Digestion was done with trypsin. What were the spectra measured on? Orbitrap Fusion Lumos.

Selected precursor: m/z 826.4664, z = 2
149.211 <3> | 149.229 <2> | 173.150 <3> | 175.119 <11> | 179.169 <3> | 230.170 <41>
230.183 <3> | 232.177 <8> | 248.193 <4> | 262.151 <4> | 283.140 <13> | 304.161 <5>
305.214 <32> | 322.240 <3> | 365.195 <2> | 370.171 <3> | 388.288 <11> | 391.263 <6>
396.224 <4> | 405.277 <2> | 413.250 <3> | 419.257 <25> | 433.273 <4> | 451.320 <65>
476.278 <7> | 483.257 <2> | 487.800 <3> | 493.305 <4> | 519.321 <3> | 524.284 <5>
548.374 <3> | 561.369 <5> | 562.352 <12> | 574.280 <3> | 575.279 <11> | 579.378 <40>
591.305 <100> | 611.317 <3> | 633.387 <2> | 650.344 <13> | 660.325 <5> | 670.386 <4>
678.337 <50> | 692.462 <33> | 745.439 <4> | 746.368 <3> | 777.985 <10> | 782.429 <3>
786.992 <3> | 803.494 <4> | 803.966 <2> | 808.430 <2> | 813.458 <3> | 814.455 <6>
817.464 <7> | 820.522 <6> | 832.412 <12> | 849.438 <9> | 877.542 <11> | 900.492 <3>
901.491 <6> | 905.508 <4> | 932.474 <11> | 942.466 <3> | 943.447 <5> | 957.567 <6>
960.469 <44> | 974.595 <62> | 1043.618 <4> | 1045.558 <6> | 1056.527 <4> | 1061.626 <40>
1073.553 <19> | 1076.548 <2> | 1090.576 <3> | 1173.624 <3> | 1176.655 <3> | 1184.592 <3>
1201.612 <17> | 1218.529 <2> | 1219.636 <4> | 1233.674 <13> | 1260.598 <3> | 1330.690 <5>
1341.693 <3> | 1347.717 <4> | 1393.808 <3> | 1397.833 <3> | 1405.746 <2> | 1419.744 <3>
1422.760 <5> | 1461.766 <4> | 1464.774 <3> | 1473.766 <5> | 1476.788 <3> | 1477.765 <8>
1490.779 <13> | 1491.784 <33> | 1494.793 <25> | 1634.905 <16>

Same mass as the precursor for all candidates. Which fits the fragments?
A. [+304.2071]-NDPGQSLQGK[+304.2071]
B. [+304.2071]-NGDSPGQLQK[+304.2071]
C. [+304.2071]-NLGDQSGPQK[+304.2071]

The answer is B, [+304.2071]-NGDSPGQLQK[+304.2071]. Match counts for b and y ions: 4 for A, 18 for B and 6 for C.

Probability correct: 0.99
Peaks accounted for:
int. PGQ: 283.14
intact tag: 305.21
int. SPGQ: 370.17
a(1): 391.26
int. PGQL: 396.22
b(1): 419.26
y(1): 451.32
b(2): 476.28
y(6)^2: 487.80
int. PGQLQ: 524.28
y(2)-H2O: 561.37
y(2)-NH3: 562.35
b(3)-NH3: 574.28
y(2): 579.38
b(3): 591.31
a(4): 650.34
b(4)-H2O: 660.33
b(4): 678.34
y(3): 692.46
y(4)-NH3: 803.49
p-H2O^2: 817.46
y(4): 820.52
b(6): 832.41
y(5): 877.54
a(7): 932.47
b(7)-H2O: 942.47
b(7)-NH3: 943.45
y(6)-NH3: 957.57
b(7): 960.47
y(6): 974.60
y(7)-H2O: 1043.62
a(8): 1045.56
b(8)-NH3: 1056.53
y(7): 1061.63
b(8): 1073.55
a(9): 1173.62
y(8): 1176.66
b(9)-NH3: 1184.59
b(9): 1201.61
y(9): 1233.67